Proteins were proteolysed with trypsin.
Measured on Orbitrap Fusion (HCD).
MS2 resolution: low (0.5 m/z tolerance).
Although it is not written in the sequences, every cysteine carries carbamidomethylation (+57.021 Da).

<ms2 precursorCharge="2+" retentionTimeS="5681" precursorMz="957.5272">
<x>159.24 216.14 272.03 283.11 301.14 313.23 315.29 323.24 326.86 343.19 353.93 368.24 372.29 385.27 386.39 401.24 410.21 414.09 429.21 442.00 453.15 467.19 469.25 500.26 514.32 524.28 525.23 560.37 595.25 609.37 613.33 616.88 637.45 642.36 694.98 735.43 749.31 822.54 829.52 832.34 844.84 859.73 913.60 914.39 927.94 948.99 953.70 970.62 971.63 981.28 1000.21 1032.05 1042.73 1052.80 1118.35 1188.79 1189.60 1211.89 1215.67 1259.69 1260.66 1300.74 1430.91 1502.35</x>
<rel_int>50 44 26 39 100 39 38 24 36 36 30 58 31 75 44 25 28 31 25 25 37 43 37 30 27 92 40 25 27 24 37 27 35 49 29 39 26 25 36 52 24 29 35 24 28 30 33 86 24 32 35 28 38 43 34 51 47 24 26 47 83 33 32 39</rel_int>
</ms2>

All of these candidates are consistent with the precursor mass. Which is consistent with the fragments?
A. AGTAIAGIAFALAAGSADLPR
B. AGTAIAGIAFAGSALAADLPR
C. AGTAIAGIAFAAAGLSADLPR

AGTAIAGIAFAGSALAADLPR (B). Matched b and y ions by option: 9 for A, 11 for B and 9 for C.

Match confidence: 99%
Fragment ions: y2+ = 272.03, b4-H2O+ = 283.11, b4+ = 301.14, y3+ = 385.27, b6-H2O+ = 467.19, y4+ = 500.26, a7+ = 514.32, b7-H2O+ = 524.28, b7-H2O+ M+1 = 525.23, y12++ = 595.25, b8-H2O+ = 637.45, y6+ = 642.36, y9+ = 913.60, y10+ = 970.62, y10+ M+1 = 971.63, y12+ = 1188.79, y12+ M+1 = 1189.60, y13+ = 1259.69